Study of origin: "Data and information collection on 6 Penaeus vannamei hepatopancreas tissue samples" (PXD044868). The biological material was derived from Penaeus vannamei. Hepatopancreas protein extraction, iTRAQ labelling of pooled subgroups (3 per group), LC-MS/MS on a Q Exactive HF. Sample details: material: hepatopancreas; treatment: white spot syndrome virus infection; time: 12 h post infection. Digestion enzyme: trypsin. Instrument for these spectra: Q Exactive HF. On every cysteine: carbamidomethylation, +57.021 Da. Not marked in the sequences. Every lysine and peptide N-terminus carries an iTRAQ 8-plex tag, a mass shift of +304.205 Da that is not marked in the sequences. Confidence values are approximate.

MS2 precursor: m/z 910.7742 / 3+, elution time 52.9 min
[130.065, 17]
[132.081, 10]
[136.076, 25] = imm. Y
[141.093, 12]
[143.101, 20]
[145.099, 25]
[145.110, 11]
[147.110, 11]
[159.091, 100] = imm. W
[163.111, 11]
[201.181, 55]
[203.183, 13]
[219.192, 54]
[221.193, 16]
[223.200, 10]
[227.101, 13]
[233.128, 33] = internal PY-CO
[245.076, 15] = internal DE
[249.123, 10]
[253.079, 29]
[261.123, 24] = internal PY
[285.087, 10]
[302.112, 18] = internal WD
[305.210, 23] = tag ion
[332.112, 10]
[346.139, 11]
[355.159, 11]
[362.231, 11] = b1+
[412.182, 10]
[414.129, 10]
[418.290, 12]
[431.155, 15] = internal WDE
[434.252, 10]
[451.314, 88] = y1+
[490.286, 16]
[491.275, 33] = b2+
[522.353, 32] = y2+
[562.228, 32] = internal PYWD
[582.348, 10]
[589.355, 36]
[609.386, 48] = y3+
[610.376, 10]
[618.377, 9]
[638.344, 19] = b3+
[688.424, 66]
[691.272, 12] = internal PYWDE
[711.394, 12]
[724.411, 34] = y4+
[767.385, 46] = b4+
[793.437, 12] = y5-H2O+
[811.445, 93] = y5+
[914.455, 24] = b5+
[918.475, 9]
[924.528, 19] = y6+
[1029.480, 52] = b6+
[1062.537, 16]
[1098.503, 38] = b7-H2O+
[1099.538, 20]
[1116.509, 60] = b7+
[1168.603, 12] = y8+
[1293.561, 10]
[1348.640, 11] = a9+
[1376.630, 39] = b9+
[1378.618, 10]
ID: GEFEFDSPYWDEISDSAK, probability 99%
Modifications: only the fixed ones | Elemental formula: C110[13C]14H176N26[15N]2O41 | Order not shown by the fragments: P8-Y9, D11-E12